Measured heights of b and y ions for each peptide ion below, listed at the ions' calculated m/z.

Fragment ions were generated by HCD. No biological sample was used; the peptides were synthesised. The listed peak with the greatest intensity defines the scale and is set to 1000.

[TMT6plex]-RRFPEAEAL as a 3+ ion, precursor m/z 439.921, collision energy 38
132.1019;420 [y1],
203.1390;100 [y2],
271.6898;20 [b2++],
345.2241;20 [b3++],
386.2713;20 [b1],
393.7504;30 [b4++],
458.2717;520 [b5++],
493.7903;250 [b6++],
542.3724;10 [b2],
558.3116;1000 [b7++],
593.8301;70 [b8++]

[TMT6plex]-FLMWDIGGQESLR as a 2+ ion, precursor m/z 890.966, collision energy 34
175.1190;420 [y1],
288.2030;40 [y2],
375.2350;230 [y3],
377.2386;770 [b1],
490.3227;520 [b2],
621.3632;450 [b3],
746.3792;220 [y7],
807.4425;140 [b4],
859.4632;1000 [y8],
922.4694;780 [b5],
974.4902;230 [y9],
1035.5535;150 [b6],
1092.5750;80 [b7],
1149.5964;40 [b8],
1160.5695;290 [y10],
1291.6100;290 [y11],
1404.6940;220 [y12],
1406.6976;110 [b10]

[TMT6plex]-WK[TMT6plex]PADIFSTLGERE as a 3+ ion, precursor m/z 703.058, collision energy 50
148.0604;40 [y1],
304.1616;190 [y2],
387.2574;190 [b2++],
416.2495;290 [b1],
433.2041;20 [y3],
435.7837;10 [b3++],
471.3023;40 [b4++],
490.2256;90 [y4],
528.8157;1000 [b5++],
585.3578;90 [b6++],
603.3097;70 [y5],
658.8920;40 [b7++],
704.3574;40 [y6],
773.5074;40 [b2],
791.3893;70 [y7],
902.5059;60 [b12++],
938.4578;50 [y8],
1051.5419;110 [y9],
1056.6243;50 [b5],
1334.6587;40 [y12]

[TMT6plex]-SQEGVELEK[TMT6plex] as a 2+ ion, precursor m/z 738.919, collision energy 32
317.2022;463 [b1],
376.2757;926 [y1],
445.2608;370 [b2],
505.3183;389 [y2],
574.3034;657 [b3],
618.4024;537 [y3],
631.3249;324 [b4],
730.3933;1000 [b5],
747.4450;472 [y4],
846.5134;120 [y5],
859.4359;602 [b6],
903.5349;565 [y6],
972.5200;269 [b7],
1032.5775;241 [y7],
1101.5625;398 [b8],
1160.6360;148 [y8]

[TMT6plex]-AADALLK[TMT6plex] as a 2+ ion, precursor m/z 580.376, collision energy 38
301.2073;370 [b1],
372.2444;170 [b2],
376.2757;650 [y1],
487.2714;1000 [b3],
489.3598;380 [y2],
558.3085;380 [b4],
602.4438;150 [y3],
671.3926;480 [b5],
673.4810;600 [y4],
784.4766;270 [b6],
788.5079;150 [y5],
859.5450;180 [y6]